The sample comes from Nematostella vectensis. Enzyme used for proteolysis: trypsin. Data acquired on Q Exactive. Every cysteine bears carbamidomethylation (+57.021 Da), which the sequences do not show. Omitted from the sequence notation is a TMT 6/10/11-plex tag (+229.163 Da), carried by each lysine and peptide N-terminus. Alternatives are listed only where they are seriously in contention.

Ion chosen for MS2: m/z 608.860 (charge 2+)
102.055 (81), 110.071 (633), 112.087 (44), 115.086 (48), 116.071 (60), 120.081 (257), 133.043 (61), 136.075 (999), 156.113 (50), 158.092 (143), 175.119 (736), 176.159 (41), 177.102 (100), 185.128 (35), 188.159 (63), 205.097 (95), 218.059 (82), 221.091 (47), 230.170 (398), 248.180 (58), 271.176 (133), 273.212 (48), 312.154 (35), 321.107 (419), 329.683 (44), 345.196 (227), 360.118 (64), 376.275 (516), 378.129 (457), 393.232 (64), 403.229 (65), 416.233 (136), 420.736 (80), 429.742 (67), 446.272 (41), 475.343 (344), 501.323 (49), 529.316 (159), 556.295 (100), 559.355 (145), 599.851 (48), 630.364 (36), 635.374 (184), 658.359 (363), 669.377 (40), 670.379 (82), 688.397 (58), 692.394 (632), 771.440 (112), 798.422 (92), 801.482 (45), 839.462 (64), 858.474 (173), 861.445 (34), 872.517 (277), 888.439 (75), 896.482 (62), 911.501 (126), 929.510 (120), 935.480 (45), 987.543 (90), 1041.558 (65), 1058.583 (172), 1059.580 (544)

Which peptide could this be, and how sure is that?
DAIELSAIR, high

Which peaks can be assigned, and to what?
102.06  immonium E
112.09  immonium R-NH3
158.09  y1-NH3
175.12  y1
230.17  tag ion
271.18  y2-NH3
345.20  b1
416.23  b2
446.27  y4
501.32  a3
529.32  b3
559.36  y5
599.85  precursor-H2O++
630.36  a4
658.36  b4
688.40  y6
771.44  b5
801.48  y7
858.47  b6
872.52  y8
911.50  b7-H2O
929.51  b7

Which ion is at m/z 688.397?
m/z 688.397 represents y6, namely the last 6 residues (ELSAIR), charge 1+.